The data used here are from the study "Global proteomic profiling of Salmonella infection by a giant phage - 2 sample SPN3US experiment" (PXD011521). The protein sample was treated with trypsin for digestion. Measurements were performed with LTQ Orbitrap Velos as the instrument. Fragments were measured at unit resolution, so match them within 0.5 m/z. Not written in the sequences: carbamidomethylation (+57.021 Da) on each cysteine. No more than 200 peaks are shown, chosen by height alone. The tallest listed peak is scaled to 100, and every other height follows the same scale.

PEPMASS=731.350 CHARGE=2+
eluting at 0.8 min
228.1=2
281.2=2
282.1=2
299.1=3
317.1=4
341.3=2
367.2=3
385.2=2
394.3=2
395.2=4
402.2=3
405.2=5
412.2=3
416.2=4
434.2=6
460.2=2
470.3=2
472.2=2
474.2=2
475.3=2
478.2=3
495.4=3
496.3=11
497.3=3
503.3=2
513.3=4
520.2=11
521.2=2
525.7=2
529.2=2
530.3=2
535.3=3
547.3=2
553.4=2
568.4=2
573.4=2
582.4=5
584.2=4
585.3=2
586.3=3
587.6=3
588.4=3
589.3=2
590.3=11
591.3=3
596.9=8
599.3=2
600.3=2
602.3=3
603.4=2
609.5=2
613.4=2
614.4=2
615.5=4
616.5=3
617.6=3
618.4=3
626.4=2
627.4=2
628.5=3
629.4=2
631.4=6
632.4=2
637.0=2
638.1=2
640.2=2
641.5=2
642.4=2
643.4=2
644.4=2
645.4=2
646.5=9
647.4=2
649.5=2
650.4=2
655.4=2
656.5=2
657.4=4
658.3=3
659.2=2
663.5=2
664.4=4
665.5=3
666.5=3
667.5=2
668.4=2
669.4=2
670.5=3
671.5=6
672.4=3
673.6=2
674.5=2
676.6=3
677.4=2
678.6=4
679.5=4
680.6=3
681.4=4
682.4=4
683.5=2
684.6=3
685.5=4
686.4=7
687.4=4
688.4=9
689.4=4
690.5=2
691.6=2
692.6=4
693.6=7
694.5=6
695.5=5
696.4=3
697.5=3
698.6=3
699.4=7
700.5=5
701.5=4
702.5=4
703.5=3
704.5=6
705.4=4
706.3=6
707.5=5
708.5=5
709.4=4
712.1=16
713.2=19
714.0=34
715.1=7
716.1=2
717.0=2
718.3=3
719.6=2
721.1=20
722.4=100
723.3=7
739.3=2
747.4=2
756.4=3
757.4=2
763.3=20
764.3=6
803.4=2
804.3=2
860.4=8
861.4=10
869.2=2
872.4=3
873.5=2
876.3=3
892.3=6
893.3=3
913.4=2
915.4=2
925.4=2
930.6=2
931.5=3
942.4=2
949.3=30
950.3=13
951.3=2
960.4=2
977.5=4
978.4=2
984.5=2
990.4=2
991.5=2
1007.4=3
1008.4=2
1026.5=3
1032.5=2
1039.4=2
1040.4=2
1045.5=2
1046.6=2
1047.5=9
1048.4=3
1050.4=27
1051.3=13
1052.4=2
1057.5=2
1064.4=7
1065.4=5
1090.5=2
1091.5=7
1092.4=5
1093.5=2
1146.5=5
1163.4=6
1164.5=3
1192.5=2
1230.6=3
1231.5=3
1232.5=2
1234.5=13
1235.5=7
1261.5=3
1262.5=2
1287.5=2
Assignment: QVALTGEGWDTER
Est. probability: 0.99
Monoisotopic mass: 1460.6896 Da; Matched intensity: 32%; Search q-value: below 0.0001; Measured neutral mass: 1460.685 Da; Residues the ladder does not order: Q1-V2, G6-E7, T11-R13
Ions assigned: 228.1 -> b2, 282.1 -> b3-NH3, 299.1 -> b3, 395.2 -> b4-NH3, 405.2 -> y3, 412.2 -> b4, 496.3 -> b5-NH3, 497.3 -> b5-NH3 M+1, 513.3 -> b5, 520.2 -> y4, 521.2 -> y4 M+1, 706.3 -> y5, 722.4 -> precursor-H2O²⁺, 739.3 -> b8-NH3, 756.4 -> b8, 757.4 -> b8 M+1, 763.3 -> y6, 764.3 -> y6 M+1, 925.4 -> b9-NH3, 942.4 -> b9, 949.3 -> y8, 950.3 -> y8 M+1, 1050.4 -> y9, 1051.3 -> y9 M+1, 1234.5 -> y11, 1235.5 -> y11 M+1